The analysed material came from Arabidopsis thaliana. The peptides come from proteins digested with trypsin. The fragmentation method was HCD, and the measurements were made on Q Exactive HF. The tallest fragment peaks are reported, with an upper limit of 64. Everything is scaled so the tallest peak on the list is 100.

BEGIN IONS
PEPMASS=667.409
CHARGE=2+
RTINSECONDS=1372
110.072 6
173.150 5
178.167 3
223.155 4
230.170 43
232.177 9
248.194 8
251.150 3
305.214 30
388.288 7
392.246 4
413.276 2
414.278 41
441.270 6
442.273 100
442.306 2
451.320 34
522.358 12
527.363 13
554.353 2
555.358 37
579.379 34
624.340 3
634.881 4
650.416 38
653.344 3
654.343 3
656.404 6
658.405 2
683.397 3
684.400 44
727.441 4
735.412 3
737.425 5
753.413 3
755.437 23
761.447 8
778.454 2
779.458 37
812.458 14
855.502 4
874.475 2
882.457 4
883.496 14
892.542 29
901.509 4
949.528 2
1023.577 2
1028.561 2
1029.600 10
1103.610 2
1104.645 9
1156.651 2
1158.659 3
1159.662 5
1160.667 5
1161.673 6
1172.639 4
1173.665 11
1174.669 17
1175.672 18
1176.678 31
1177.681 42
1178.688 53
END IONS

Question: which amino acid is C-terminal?
K, that is, lysine.

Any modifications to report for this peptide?
Yes, report a TMTpro tag on the N-terminus and a TMTpro tag on K7.

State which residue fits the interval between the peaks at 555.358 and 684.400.
With a residue mass of 129.043, glutamate (E) matches the gap of 129.042.

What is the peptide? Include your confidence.
(+304.21)-HIEAGAK(+304.21), confident

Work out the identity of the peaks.
442.273	b1
684.400	b3
414.278	a1
650.416	y4
779.458	y5
555.358	b2
451.320	y1
579.379	y3
305.214	intact tag
892.542	y6
755.437	b4
812.458	b5
883.496	b6
527.363	a2
522.358	y2
761.447	y5-H2O
110.072	H immonium
656.404	a3
737.425	b4-H2O
855.502	a6
727.441	a4
658.405	precursor-H2O(2+)

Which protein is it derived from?
Glyceraldehyde-3-phosphate dehydrogenase GAPA1, chloroplastic (GAPA1, P25856), residues 171 to 177; the same sequence is also encoded elsewhere (other genes: 1).

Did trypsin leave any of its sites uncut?
There are none.

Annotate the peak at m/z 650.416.
m/z 650.416 is identified as y4, representing the last 4 residues (AGAK), charge 1+.